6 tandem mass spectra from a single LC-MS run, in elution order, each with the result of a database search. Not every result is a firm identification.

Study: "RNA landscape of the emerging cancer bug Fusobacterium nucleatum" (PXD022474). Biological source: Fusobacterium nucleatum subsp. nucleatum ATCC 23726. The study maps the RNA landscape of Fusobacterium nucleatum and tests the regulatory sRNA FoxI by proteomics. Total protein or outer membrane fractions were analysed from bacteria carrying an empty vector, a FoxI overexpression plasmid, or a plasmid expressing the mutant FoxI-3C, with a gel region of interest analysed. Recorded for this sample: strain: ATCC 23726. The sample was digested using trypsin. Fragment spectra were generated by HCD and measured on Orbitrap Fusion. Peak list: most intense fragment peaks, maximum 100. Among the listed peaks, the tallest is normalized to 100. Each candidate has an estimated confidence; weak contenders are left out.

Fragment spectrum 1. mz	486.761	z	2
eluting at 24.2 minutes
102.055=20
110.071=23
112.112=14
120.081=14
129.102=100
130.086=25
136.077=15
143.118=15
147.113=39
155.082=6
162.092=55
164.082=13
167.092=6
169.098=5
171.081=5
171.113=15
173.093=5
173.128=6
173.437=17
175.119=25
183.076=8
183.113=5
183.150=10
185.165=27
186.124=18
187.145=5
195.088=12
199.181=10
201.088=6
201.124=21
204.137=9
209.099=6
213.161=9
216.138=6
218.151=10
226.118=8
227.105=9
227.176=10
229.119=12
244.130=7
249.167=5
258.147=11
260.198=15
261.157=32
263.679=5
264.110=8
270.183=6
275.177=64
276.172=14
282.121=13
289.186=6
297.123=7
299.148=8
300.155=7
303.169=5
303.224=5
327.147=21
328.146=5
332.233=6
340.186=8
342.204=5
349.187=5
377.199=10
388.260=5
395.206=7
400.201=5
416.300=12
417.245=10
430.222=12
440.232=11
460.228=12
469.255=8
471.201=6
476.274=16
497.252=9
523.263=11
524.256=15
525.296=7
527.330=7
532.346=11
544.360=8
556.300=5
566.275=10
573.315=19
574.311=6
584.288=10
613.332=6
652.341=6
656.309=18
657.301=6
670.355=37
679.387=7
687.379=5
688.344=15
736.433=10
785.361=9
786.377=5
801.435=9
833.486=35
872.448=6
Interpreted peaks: {"y1+": 147.113, "y4+": 476.274, "y5+": 613.332, "y6+": 670.355, "b2+": 303.169, "b4+": 497.252, "b5+": 584.288, "b6++": 349.187, "y1-H2O+": 129.102, "y1-NH3+": 130.086, "y2-H2O+": 258.147, "y6-H2O+": 652.341, "b5-H2O+": 566.275, "b6-H2O++": 340.186, "a1+": 112.112, "a2+": 275.177, "a4+": 469.255, "internal-GHS-H2O": 264.110, "internal-GHS": 282.121, "internal-GHSL": 395.206, "E immonium": 102.055, "H immonium": 110.071, "Y immonium": 136.077}
What it could be:
* (+26)-LYGHSLEK (0.70)
Observed mass: 971.507 Da

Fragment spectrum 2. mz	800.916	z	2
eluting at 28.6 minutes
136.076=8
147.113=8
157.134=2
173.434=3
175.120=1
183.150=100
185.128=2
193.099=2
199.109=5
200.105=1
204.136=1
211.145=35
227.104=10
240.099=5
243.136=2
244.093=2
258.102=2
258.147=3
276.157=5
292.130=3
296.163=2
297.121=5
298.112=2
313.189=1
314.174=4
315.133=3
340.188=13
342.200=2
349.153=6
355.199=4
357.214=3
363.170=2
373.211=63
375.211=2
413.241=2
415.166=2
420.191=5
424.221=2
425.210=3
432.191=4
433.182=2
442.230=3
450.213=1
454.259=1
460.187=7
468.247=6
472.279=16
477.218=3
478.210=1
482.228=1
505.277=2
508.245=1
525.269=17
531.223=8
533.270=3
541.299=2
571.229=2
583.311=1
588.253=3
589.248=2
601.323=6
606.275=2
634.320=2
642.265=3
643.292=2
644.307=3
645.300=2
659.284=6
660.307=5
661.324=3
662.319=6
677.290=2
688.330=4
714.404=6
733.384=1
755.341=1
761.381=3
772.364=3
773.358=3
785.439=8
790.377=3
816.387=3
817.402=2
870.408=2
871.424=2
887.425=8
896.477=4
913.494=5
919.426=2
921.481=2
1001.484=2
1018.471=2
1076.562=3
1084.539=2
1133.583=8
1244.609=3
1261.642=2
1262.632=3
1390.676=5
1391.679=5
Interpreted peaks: {"y1+": 147.113, "y2+": 276.157, "y3+": 373.211, "y4+": 472.279, "y5+": 601.323, "y6+": 714.404, "y7+": 785.439, "y8+": 913.494, "y9+": 1076.562, "y10+": 1133.583, "y11+": 1261.642, "y12+": 1390.676, "b2+": 211.145, "b3+": 340.188, "b4+": 468.247, "b5+": 525.269, "b6+": 688.330, "b7+": 816.387, "b8+": 887.425, "y2-H2O+": 258.147, "y3-H2O+": 355.199, "y4-H2O+": 454.259, "y5-H2O+": 583.311, "y8-NH3+": 896.477, "y11-NH3+": 1244.609, "b5-NH3+": 508.245, "b8-NH3+": 870.408, "a2+": 183.150, "internal-AL-CO": 157.134, "internal-AL": 185.128, "internal-PE-CO": 199.109, "internal-QA": 200.105, "internal-PE": 227.104, "internal-IE": 243.136, "internal-YQ": 292.130, "internal-ALE-H2O": 296.163, "internal-EQG-H2O": 297.121, "internal-QAL": 313.189, "internal-ALE": 314.174, "internal-EQG": 315.133, "internal-QGY": 349.153, "internal-ALEV": 413.241, "internal-GYQA": 420.191, "internal-QALE": 442.230, "Y immonium": 136.076, "y12+ isotope": 1391.679}
What it could be:
* (+26)-AIEQGYQALEVPEK (0.90)
From protein: Acyl-CoA dehydrogenase, C-terminal domain protein (acdA, D5REL3); Taxon: Fusobacterium nucleatum; Observed mass: 1599.817 Da

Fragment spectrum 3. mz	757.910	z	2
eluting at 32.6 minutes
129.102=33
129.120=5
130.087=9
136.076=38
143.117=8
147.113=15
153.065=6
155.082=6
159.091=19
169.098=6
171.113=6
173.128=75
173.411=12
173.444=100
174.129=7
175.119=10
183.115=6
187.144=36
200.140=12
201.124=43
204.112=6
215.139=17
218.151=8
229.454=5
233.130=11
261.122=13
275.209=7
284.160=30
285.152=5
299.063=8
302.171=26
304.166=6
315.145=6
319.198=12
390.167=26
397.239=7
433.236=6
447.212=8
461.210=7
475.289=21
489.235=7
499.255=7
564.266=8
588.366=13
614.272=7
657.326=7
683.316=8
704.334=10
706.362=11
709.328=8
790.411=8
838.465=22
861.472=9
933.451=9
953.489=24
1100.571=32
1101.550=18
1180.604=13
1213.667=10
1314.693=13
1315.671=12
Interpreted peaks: {"y1+": 147.113, "y2+": 218.151, "y3+": 319.198, "y4+": 475.289, "y5+": 588.366, "y7+": 838.465, "y8+": 953.489, "y9+": 1100.571, "y10+": 1213.667, "y11+": 1314.693, "b2+": 201.124, "b3+": 302.171, "y1-H2O+": 129.102, "y1-NH3+": 130.087, "y2-H2O+": 200.140, "b2-H2O+": 183.115, "b3-H2O+": 284.160, "b4-H2O+": 397.239, "a2+": 173.128, "internal-TL-CO": 187.144, "internal-TL": 215.139, "Y immonium": 136.076}
What it could be:
* TVTLFDSYIK(fo)TAK (0.90)
From protein: Phosphoglycerate kinase (pgk, Q8RFN7); Taxon: Fusobacterium nucleatum; Observed mass: 1513.805 Da

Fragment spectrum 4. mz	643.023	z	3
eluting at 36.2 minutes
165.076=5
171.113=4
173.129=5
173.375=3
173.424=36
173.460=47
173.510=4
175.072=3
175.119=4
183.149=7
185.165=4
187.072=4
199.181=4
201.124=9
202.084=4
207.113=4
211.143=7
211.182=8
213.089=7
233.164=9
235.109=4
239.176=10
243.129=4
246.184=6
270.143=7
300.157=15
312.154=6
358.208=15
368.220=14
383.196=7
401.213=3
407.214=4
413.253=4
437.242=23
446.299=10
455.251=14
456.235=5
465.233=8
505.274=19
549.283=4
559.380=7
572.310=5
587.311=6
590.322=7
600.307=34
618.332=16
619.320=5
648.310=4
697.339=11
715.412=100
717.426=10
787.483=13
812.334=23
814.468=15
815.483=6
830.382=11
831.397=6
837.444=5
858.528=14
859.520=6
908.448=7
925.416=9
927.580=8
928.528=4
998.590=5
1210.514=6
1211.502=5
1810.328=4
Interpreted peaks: {"y1+": 175.119, "y5+": 505.274, "y7+": 715.412, "y7++": 358.208, "y8+": 814.468, "y10+": 998.590, "b2+": 239.176, "b3+": 368.220, "b4+": 455.251, "b7+": 830.382, "b4-H2O+": 437.242, "b5-H2O+": 600.307, "a2+": 211.182, "internal-PDV": 312.154}
What it could be:
* (+26)-LVESYPDVAIVPIVSSGR (0.90)
From protein: Oxidoreductase, 2-nitropropane dioxygenase family protein (HMPREF0397_0307, D5RAS2); Taxon: Fusobacterium nucleatum; Observed mass: 1926.047 Da

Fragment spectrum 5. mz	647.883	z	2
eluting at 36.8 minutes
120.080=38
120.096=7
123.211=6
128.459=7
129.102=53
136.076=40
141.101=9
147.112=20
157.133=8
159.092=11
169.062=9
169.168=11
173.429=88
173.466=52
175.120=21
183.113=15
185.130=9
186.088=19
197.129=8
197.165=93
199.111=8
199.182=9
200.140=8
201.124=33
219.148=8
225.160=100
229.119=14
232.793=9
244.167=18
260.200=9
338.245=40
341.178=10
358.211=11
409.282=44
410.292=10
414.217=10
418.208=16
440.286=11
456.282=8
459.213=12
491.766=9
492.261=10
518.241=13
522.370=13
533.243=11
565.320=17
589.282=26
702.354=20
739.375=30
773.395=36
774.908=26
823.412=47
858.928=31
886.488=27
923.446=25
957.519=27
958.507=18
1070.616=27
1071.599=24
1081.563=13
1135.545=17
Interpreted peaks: {"y1+": 147.112, "y2+": 244.167, "y3+": 358.211, "y4+": 518.241, "y5+": 589.282, "y6+": 702.354, "y7+": 773.395, "y8+": 886.488, "y9+": 957.519, "y10+": 1070.616, "b2+": 225.160, "b3+": 338.245, "b4+": 409.282, "b5+": 522.370, "y1-H2O+": 129.102, "y3-NH3+": 341.178, "a2+": 197.165}
What it could be:
* (+26)-VVIAIALAC(cam)NPK (0.90)
From protein: ABC transporter, ATP-binding protein (oppD2, D5RBV0); Taxon: Fusobacterium nucleatum; Observed mass: 1293.751 Da

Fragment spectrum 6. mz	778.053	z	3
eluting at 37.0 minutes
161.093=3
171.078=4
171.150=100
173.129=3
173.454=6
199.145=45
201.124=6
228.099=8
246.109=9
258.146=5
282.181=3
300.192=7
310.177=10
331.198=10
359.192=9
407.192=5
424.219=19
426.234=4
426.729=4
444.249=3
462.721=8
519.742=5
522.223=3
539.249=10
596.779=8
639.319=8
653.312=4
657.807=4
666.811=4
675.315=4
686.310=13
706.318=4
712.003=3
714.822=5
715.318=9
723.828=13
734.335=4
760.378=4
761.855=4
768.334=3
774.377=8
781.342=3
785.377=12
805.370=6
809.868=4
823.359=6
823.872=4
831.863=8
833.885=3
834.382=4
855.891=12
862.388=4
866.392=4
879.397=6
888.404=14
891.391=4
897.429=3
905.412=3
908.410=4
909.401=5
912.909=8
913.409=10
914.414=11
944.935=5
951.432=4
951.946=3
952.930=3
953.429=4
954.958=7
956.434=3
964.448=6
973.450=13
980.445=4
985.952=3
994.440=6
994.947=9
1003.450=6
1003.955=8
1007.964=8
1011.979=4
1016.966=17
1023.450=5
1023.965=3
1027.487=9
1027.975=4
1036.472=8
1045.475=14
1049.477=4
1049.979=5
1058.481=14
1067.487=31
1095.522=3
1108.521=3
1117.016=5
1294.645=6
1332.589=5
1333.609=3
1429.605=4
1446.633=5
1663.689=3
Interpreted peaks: nothing assigned
What it could be: unknown
Observed mass: 2331.137 Da